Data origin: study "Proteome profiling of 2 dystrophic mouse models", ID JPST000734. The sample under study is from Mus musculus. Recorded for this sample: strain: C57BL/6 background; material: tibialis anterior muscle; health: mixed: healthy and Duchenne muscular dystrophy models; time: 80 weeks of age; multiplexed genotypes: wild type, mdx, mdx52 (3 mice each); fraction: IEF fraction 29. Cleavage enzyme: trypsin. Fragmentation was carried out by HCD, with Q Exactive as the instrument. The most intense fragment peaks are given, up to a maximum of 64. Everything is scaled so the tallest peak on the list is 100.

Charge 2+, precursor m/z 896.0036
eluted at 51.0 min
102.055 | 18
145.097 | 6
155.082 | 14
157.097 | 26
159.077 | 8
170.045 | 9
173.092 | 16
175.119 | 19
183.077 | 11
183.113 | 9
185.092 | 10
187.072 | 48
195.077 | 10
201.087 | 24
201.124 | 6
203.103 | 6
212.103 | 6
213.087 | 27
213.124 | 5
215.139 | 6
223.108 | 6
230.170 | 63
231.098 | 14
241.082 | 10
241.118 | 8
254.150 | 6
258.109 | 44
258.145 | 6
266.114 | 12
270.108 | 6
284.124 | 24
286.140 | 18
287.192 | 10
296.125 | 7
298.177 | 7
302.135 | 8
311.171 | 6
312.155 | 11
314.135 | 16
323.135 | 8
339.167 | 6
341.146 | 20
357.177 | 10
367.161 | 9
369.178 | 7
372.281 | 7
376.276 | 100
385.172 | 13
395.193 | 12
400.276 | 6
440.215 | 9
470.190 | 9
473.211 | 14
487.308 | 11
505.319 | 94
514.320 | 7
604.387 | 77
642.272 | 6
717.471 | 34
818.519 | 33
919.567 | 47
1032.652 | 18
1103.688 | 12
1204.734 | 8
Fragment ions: 376.276 is y1 +K(tmt); 505.319 is y2 +E; 604.387 is y3 +V; 717.471 is y4 +L; 818.519 is y5 +T; 919.567 is y6 +T; 1032.652 is y7 +L; 1103.688 is y8 +A; 1204.734 is y9 +T; 157.097 is b2 +VG; 286.140 is b3 +E; 357.177 is b4 +A; 487.308 is y2-H2O; 339.167 is b4-H2O; 440.215 is b5-H2O; 258.145 is a3; 145.097 is int(AT-CO); 155.082 is int(AT-H2O); 159.077 is int(GE-CO); 173.092 is int(AT); 183.077 is int(EA-H2O); 185.092 is int(TT-H2O); 187.072 is int(GE); 201.087 is int(EA); 203.103 is int(TT); 213.087 is int(TE-H2O); 215.139 is int(LT); 231.098 is int(TE); 258.109 is int(GEA); 284.124 is int(EAT-H2O); 302.135 is int(EAT); 102.055 is imm(E); 230.170 is cleaved tag
Sequence: VGEATETALTTLVEK(tmt) - 99%
Modifications: a TMT 6/10/11-plex tag on K15 | Formula: C75[13C]4H136N17[15N]O28 | Calculated monoisotopic mass: 1789.9876 Da | Mass error: +2.8 ppm | Bond coverage: 12 of 14 | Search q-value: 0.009 | Source protein: Sarcoplasmic/endoplasmic reticulum calcium ATPase 1 (Atp2a1, Q8R429) | Taxon: Mus musculus | Observed mass: 1789.993 Da